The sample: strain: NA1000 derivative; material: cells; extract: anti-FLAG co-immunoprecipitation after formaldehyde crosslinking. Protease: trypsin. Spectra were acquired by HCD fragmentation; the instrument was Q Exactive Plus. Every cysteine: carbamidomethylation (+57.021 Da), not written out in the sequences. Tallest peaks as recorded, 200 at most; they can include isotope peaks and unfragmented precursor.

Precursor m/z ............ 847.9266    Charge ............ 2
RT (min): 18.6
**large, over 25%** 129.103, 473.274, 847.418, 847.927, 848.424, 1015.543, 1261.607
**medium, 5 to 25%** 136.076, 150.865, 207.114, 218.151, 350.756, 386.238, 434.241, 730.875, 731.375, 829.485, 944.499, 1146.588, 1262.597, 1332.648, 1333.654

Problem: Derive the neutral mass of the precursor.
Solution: With 1.00728 as the proton mass, (m/z − 1.00728) × 2 = 1693.839 Da.

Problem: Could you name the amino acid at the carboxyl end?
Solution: Lysine [K].

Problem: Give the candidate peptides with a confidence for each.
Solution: AYKADMADLKDSPAAK (confidence 0.99)

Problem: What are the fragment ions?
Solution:
  129.10 y1-H2O
  136.08 immonium Y
  207.11 a2
  218.15 y2
  386.24 y4
  434.24 b4
  473.27 y5
  730.88 y14 2+
  731.38 y14 2+ M+1
  829.49 y8
  847.93 precursor 2+
  848.42 precursor 2+ M+1
  944.50 y9
  1015.54 y10
  1146.59 y11
  1261.61 y12
  1332.65 y13
  1333.65 y13 M+1

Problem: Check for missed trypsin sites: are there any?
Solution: The chain stayed uncut after K3 and K10, which makes 2.

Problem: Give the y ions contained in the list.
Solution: y2, y4, y5, y8, y9, y10, y11, y12, y13 and y14.

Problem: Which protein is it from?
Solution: Lysozyme inhibitor LprI-like N-terminal domain-containing protein (CCNA_03089, A0A0H3CBD6), residues 67 to 82.